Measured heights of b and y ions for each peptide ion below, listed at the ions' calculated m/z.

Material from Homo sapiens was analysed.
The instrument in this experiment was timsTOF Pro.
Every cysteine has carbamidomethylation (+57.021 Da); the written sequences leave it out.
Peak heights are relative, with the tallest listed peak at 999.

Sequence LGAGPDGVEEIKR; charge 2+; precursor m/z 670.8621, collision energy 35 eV
299.171 649 b4
416.298 729 y3
511.251 445 b6
545.341 715 y4
667.341 817 b8
674.383 489 y5
796.384 707 b9
830.473 999 y7
945.500 460 y8
1042.553 962 y9
1099.574 430 y10
1170.611 474 y11
1227.633 387 y12

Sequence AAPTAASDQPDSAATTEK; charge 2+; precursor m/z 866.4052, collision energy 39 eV
341.182 551 b4
412.219 455 b5
478.251 198 y4
483.256 691 b6
549.288 558 y5
570.288 426 b7
620.325 632 y6
685.315 727 b8
813.374 264 b9
919.437 999 y9
1047.495 382 y10
1112.485 500 b12
1162.522 184 y11
1249.554 632 y12
1320.591 441 y13
1391.629 213 y14

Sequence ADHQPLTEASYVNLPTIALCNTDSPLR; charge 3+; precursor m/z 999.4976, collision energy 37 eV
162.569 56 b3(2+)
452.189 556 b4
481.722 986 y8(2+)
538.264 793 y9(2+)
607.278 899 b11(2+)
656.812 649 b12(2+)
688.362 337 y6
713.833 974 b13(2+)
729.375 412 y13(2+)
770.376 699 b14(2+)
802.405 749 y7
842.938 668 y15(2+)
961.486 999 b18(2+)
962.436 637 y8
963.453 443 b9
1018.028 306 b19(2+)
1075.520 319 y9
1146.557 468 y10
1213.548 237 b11
1312.617 368 b12
1457.742 549 y13
1539.744 256 b14

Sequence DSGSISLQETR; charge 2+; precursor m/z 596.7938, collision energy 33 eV
203.066 383 b2
276.167 453 y2
347.120 256 b4
405.209 295 y3
460.204 176 b5
533.268 305 y4
547.236 171 b6
646.352 205 y5
733.384 999 y6
846.468 479 y7
933.500 269 y8
990.521 318 y9

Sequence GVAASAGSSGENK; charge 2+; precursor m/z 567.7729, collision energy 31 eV
390.198 990 y3
534.252 110 y5
678.305 669 y7
749.342 669 y8
836.374 513 y9
907.412 999 y10
978.449 403 y11

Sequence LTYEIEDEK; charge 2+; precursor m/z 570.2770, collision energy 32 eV
215.139 999 b2
276.155 573 y2
391.182 632 y3
507.245 668 b4
520.225 588 y4
633.309 874 y5
762.352 933 y6
925.415 676 y7
1026.463 338 y8

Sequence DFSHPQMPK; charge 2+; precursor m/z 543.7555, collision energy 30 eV
244.166 730 y2
375.206 999 y3
487.194 782 b4
600.317 956 y5
712.305 530 b6
737.376 886 y6
824.408 825 y7
843.345 947 b7

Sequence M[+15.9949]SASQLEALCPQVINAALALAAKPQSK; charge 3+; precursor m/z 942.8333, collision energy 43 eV
393.144 336 b4
459.256 425 y4
521.202 999 b5
587.351 583 y5
634.286 391 b6
658.388 668 y6
729.425 396 y7
763.329 94 b7
811.983 529 y16(2+)
834.366 331 b8
842.509 425 y8
860.509 574 y17(2+)
913.547 237 y9
940.525 435 y18(2+)
947.450 311 b9
997.067 396 y19(2+)
1026.631 302 y10
1032.585 425 y20(2+)
1097.107 371 y21(2+)
1097.668 311 y11
1107.481 203 b10
1153.649 485 y22(2+)
1282.748 460 y13

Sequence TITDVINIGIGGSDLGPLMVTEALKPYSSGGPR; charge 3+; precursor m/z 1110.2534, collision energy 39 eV
272.172 783 y2
431.214 685 b4
643.366 431 b6
731.388 823 y14(2+)
820.395 450 y8
870.493 637 b8
927.515 431 b9
930.488 411 y18(2+)
1040.599 920 b10
1088.059 881 y21(2+)
1097.620 313 b11
1116.570 637 y22(2+)
1145.081 881 y23(2+)
1201.623 656 y24(2+)
1230.134 999 y25(2+)
1286.676 529 y26(2+)
1343.697 480 y27(2+)
1469.785 666 b15

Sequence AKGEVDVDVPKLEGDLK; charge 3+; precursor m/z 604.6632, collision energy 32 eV
260.197 999 y2
386.203 403 b4
407.701 742 b8(2+)
432.245 426 y4
450.263 504 y8(2+)
485.272 458 b5
561.288 500 y5
600.299 41 b6
606.845 312 y11(2+)
664.359 385 y12(2+)
674.372 330 y6
699.367 339 b7
713.893 330 y13(2+)
719.383 578 b14(2+)
776.896 609 b15(2+)
778.414 527 y14(2+)
802.467 724 y7
806.925 545 y15(2+)
814.394 426 b8
870.973 756 y16(2+)
899.520 380 y8
913.463 197 b9
998.588 234 y9
1113.615 280 y10
1327.710 215 y12

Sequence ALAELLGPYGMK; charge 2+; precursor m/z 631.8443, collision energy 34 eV
256.166 347 b3
335.175 387 y3
385.208 326 b4
498.238 139 y4
498.292 265 b5
595.291 428 y5
652.312 897 y6
765.396 999 y7
878.480 676 y8
1007.523 316 y9
1078.560 482 y10